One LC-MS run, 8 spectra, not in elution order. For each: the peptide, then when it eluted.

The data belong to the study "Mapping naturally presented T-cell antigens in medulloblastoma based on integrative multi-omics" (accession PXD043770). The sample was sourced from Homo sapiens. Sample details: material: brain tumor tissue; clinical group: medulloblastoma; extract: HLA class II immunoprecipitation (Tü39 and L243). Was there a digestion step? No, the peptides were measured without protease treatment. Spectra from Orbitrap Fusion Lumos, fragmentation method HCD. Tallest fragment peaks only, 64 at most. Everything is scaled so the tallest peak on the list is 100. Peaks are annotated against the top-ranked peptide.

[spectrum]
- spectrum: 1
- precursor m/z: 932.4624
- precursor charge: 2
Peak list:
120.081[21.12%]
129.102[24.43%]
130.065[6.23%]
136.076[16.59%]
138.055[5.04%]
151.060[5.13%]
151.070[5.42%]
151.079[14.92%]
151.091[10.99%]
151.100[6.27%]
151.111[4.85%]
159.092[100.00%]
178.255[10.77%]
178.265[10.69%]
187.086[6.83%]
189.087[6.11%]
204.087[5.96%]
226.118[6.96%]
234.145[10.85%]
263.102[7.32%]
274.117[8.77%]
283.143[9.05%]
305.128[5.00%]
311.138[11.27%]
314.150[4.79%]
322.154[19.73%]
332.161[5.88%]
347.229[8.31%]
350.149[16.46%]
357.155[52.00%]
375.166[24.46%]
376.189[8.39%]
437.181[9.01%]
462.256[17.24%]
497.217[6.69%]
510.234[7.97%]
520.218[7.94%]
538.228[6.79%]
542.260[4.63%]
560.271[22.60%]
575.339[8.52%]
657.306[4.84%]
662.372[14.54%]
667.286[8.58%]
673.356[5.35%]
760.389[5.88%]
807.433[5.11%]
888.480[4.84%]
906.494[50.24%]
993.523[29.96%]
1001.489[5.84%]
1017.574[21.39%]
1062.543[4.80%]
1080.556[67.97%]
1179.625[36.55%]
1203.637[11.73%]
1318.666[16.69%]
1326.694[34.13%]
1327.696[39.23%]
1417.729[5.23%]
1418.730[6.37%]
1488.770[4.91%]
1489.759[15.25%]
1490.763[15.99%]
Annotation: 234.145 -> y2 | 347.229 -> y3 | 462.256 -> y4 | 575.339 -> y5 | 662.372 -> y6 | 906.494 -> y8 | 993.523 -> y9 | 1080.556 -> y10 | 1179.625 -> y11 | 1326.694 -> y12 | 1489.759 -> y13 | 189.087 -> b2 | 375.166 -> b3 | 538.228 -> b4 | 129.102 -> y1-H2O | 888.480 -> y8-H2O | 1062.543 -> y10-H2O | 357.155 -> b3-H2O | 520.218 -> b4-H2O | 667.286 -> b5-H2O | 510.234 -> a4 | 274.117 -> SW internal | 283.143 -> YF-CO internal | 311.138 -> YF internal | 314.150 -> SPF-H2O internal | 322.154 -> WY-CO internal | 332.161 -> SPF internal | 350.149 -> WY internal | 437.181 -> SWY internal | 497.217 -> WYF internal | 560.271 -> PFSLD internal | 673.356 -> PFSLDL internal | 120.081 -> immonium F | 136.076 -> immonium Y | 159.092 -> immonium W | 1327.696 -> y12 iso1 | 1490.763 -> y13 iso1
Putative peptide: TSWYFVSSPFSLDLSK, confident, 99%
RT (min): 89.9

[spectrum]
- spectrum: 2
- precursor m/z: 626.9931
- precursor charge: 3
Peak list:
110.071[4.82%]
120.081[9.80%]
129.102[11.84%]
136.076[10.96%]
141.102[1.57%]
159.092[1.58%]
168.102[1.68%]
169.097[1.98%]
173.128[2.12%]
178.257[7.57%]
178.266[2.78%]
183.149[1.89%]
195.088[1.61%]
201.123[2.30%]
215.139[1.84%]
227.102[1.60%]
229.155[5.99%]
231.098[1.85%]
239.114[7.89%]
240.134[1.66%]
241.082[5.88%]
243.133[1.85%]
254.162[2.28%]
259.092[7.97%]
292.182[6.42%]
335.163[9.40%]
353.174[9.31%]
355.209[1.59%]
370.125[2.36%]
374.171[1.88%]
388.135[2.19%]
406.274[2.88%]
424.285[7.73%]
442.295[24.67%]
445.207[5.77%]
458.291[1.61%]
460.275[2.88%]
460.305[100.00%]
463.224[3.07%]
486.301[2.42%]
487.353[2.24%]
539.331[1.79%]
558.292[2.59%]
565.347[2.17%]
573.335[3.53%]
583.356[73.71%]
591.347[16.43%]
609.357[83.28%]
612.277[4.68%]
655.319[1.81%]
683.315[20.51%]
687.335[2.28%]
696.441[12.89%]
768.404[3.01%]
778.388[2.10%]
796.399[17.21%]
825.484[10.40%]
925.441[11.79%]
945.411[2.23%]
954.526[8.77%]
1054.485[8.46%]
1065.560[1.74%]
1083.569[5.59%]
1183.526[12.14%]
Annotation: 229.155 -> y2 | 486.301 -> y4 | 583.356 -> y5 | 292.182 -> y5++ | 696.441 -> y6 | 825.484 -> y7 | 954.526 -> y8 | 1083.569 -> y9 | 239.114 -> b2 | 612.277 -> b5 | 683.315 -> b6 | 796.399 -> b7 | 925.441 -> b8 | 463.224 -> b8++ | 1054.485 -> b9 | 1183.526 -> b10 | 565.347 -> y5-H2O | 1065.560 -> y9-H2O | 778.388 -> b7-H2O | 655.319 -> a6 | 768.404 -> a7 | 355.209 -> PRT internal | 370.125 -> EEE-H2O internal | 374.171 -> PEF internal | 388.135 -> EEE internal | 445.207 -> PEFA internal | 558.292 -> PEFAI internal | 687.335 -> PEFAIE internal | 110.071 -> immonium H | 120.081 -> immonium F
Putative peptide: THPEFAIEEELPRTPL, confident, 99%
RT (min): 68.2

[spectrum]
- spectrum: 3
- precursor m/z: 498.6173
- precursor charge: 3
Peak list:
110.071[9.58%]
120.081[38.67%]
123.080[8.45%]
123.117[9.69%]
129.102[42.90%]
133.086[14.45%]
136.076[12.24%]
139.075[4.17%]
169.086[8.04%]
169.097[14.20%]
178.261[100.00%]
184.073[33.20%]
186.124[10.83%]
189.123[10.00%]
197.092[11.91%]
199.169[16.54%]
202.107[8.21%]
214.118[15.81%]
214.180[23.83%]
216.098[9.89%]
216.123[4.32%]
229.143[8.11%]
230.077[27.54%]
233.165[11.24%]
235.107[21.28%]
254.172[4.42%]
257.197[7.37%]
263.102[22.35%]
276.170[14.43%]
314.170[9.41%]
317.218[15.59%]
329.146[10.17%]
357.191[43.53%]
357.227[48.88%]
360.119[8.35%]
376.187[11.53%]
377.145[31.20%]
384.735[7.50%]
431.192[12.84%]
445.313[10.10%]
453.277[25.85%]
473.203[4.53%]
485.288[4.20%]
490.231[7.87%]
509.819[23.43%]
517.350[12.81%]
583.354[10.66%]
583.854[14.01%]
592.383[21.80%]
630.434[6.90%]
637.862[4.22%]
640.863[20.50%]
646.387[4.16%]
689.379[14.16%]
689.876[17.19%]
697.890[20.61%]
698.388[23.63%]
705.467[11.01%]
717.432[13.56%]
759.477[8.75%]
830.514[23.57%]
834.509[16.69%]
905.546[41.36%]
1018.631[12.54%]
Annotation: 189.123 -> y2 | 317.218 -> y3 | 445.313 -> y4 | 592.383 -> y5 | 705.467 -> y6 | 834.509 -> y7 | 905.546 -> y8 | 453.277 -> y8++ | 1018.631 -> y9 | 509.819 -> y9++ | 583.354 -> y10++ | 640.863 -> y11++ | 697.890 -> y12++ | 214.118 -> b2 | 329.146 -> b3 | 689.379 -> y12-NH3++ | 197.092 -> b2-NH3 | 186.124 -> a2 | 314.170 -> LAE internal | 376.187 -> DFL internal | 377.145 -> NDF internal | 490.231 -> NDFL internal | 517.350 -> IFKK internal | 120.081 -> immonium F | 583.854 -> y10++ iso1 | 689.876 -> y12-NH3++ iso1 | 698.388 -> y12++ iso1
Putative peptide: VNDFLAEIFKKIG, confident, 99%
RT (min): 84.5

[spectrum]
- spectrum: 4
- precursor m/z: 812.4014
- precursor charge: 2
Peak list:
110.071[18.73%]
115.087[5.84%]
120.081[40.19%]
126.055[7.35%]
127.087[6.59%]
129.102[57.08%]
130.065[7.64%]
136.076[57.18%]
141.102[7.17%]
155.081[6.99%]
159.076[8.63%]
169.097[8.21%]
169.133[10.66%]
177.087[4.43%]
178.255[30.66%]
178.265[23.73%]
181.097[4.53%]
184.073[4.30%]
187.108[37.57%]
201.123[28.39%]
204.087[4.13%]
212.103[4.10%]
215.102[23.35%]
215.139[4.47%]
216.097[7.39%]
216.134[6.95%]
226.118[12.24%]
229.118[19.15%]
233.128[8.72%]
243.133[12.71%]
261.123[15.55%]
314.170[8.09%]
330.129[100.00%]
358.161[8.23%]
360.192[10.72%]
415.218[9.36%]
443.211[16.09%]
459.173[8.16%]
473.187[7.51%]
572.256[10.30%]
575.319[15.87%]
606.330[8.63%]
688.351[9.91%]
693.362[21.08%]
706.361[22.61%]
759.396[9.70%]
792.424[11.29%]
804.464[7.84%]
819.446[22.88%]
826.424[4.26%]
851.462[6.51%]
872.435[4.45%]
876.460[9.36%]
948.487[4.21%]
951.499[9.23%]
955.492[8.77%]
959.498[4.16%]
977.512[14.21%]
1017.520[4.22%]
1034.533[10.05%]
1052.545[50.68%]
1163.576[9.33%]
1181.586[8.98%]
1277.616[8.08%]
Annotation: 177.087 -> y2 | 606.330 -> y6 | 693.362 -> y7 | 792.424 -> y8 | 955.492 -> y9 | 1052.545 -> y10 | 1181.586 -> y11 | 215.102 -> b2 | 330.129 -> b3 | 443.211 -> b4 | 572.256 -> b5 | 1277.616 -> b11 | 159.076 -> y2-H2O | 216.097 -> y3-H2O | 1034.533 -> y10-H2O | 1163.576 -> y11-H2O | 187.108 -> a2 | 415.218 -> a4 | 201.123 -> DI-CO internal | 215.139 -> IE-CO internal | 216.134 -> SK internal | 229.118 -> DI internal | 233.128 -> PY-CO internal | 243.133 -> IE internal | 261.123 -> PY internal | 358.161 -> DIE internal | 360.192 -> PYV internal | 575.319 -> PYVSK internal | 706.361 -> PYVSKM internal | 136.076 -> immonium Y
Putative peptide: DVDIEPYVSKMLGTG, confident, 99%
RT (min): 85.6

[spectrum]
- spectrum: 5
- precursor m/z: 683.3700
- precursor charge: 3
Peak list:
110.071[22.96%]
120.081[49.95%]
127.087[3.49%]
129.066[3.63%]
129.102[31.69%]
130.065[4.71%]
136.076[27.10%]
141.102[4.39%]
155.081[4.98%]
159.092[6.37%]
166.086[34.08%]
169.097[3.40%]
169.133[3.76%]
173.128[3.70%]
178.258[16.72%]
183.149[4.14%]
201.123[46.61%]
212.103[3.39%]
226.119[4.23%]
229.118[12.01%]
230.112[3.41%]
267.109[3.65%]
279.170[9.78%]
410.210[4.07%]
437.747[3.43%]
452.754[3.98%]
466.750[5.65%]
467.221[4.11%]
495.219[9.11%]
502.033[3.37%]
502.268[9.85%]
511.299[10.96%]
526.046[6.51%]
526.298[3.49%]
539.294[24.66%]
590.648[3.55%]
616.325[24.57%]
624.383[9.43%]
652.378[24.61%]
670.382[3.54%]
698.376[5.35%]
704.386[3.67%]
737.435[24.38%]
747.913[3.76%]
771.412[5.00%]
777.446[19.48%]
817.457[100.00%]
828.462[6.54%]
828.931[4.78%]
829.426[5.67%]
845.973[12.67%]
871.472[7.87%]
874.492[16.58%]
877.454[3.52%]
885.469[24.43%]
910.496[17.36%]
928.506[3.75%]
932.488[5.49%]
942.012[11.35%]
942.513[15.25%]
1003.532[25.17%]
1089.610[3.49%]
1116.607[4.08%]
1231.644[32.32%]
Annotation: 166.086 -> y1 | 279.170 -> y2 | 817.457 -> y7 | 777.446 -> y14++ | 845.973 -> y15++ | 910.496 -> y16++ | 229.118 -> b2 | 495.219 -> b4 | 410.210 -> b7++ | 932.488 -> b8 | 466.750 -> b8++ | 1003.532 -> b9 | 502.268 -> b9++ | 1116.607 -> b10 | 1231.644 -> b11 | 616.325 -> b11++ | 828.931 -> b15++ | 885.469 -> b16++ | 942.012 -> b17++ | 201.123 -> a2 | 267.109 -> EH internal | 539.294 -> PRDGI internal | 652.378 -> PRDGIL internal | 110.071 -> immonium H | 120.081 -> immonium F | 829.426 -> b15++ iso1 | 942.513 -> b17++ iso1
Putative peptide: DIEHPRAIALDPRDGILF, confident, 99%
RT (min): 72.2

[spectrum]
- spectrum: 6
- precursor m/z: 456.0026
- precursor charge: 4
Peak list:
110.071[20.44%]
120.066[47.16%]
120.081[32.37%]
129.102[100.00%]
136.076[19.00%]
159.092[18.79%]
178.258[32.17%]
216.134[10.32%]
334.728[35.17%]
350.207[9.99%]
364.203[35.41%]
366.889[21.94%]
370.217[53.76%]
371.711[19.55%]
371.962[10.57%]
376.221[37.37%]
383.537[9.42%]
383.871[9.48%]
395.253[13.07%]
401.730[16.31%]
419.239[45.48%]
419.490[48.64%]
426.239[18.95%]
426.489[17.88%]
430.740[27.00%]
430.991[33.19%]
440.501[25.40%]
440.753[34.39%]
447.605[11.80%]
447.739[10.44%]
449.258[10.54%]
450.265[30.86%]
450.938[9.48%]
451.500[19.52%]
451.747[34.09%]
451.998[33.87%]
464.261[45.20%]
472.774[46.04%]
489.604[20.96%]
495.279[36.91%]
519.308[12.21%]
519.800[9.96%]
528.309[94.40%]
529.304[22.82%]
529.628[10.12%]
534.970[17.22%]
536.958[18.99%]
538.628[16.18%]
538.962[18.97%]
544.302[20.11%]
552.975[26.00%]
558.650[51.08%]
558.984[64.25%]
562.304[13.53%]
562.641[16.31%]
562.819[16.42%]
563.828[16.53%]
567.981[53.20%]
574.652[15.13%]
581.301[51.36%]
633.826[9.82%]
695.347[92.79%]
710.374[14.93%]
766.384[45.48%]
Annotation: 120.066 -> y1 | 581.301 -> y5 | 695.347 -> y6 | 766.384 -> y7 | 447.739 -> y8++ | 364.203 -> b5++ | 464.261 -> b7++ | 528.309 -> b8++ | 563.828 -> b9++ | 376.221 -> b9+++ | 495.279 -> b12+++ | 544.302 -> b13+++ | 567.981 -> b14+++ | 395.253 -> b3-NH3 | 710.374 -> b5-NH3 | 519.308 -> b8-H2O++ | 519.800 -> b8-NH3++ | 451.500 -> prec-H2O++++ | 451.747 -> prec-NH3++++ | 216.134 -> SK internal | 120.081 -> immonium F | 159.092 -> immonium W | 451.998 -> prec-NH3++++ iso1
Putative peptide: RRVWELSKANSRFAT, confident, 99%
RT (min): 36.4

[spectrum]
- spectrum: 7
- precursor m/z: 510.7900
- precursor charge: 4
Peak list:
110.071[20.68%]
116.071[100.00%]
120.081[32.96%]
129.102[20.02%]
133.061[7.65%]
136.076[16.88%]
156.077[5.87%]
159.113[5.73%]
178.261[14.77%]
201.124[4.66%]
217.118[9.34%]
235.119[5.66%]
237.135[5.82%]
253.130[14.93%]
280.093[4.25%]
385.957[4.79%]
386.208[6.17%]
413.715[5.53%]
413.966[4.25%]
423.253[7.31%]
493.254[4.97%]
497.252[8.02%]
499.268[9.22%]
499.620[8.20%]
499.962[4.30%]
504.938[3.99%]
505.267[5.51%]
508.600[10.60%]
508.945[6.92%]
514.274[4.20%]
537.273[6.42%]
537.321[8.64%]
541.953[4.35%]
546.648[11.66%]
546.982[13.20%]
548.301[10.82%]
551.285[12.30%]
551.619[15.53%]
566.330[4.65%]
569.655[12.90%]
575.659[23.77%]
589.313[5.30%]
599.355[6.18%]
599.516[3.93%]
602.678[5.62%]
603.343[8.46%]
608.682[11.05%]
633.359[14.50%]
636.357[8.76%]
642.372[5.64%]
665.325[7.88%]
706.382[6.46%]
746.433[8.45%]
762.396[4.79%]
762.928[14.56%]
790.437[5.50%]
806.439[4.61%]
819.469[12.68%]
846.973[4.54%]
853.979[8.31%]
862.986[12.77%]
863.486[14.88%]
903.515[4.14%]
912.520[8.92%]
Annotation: 116.071 -> y1 | 217.118 -> y2 | 253.130 -> b4++ | 746.433 -> b6 | 423.253 -> b7++ | 706.382 -> b11++ | 762.928 -> b12++ | 819.469 -> b13++ | 546.648 -> b13+++ | 862.986 -> b14++ | 575.659 -> b14+++ | 912.520 -> b15++ | 608.682 -> b15+++ | 853.979 -> b14-H2O++ | 201.124 -> IS internal | 110.071 -> immonium H | 120.081 -> immonium F | 546.982 -> b13+++ iso1 | 863.486 -> b14++ iso1
Putative peptide: FSNRIKVWKDHLISVTP, confident, 99%
RT (min): 52.7

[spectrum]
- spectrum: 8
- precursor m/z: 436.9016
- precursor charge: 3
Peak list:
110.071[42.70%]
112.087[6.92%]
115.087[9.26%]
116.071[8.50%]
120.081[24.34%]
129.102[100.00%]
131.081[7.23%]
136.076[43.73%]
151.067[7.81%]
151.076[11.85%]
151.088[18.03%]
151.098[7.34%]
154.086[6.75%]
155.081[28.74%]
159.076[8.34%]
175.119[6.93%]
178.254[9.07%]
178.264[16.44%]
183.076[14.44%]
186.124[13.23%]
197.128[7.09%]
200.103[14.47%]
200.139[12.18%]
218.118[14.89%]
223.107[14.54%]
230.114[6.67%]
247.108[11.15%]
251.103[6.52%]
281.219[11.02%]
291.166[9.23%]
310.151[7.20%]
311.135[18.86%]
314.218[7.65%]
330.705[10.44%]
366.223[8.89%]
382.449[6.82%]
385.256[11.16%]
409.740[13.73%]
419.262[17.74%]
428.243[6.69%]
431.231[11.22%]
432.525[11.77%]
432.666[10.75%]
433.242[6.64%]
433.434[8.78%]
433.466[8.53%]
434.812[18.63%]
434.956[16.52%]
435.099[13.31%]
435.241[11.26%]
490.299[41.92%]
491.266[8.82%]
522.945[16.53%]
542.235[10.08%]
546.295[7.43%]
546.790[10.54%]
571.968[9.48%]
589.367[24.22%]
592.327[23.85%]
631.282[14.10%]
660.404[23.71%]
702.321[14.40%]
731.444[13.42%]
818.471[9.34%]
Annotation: 291.166 -> y3 | 419.262 -> y4 | 490.299 -> y5 | 589.367 -> y6 | 660.404 -> y7 | 330.705 -> y7++ | 731.444 -> y8 | 366.223 -> y8++ | 818.471 -> y9 | 409.740 -> y9++ | 200.103 -> b2 | 546.295 -> y11-H2O++ | 546.790 -> y11-NH3++ | 183.076 -> b2-NH3 | 310.151 -> b3-H2O | 311.135 -> b3-NH3 | 631.282 -> b6-H2O | 702.321 -> b7-H2O | 431.231 -> prec-NH3+++ | 230.114 -> SAA internal | 314.218 -> KGK internal | 385.256 -> AKGK internal | 136.076 -> immonium Y
Putative peptide: QAQYSAAVAKGKS, confident, 99%
RT (min): 20.7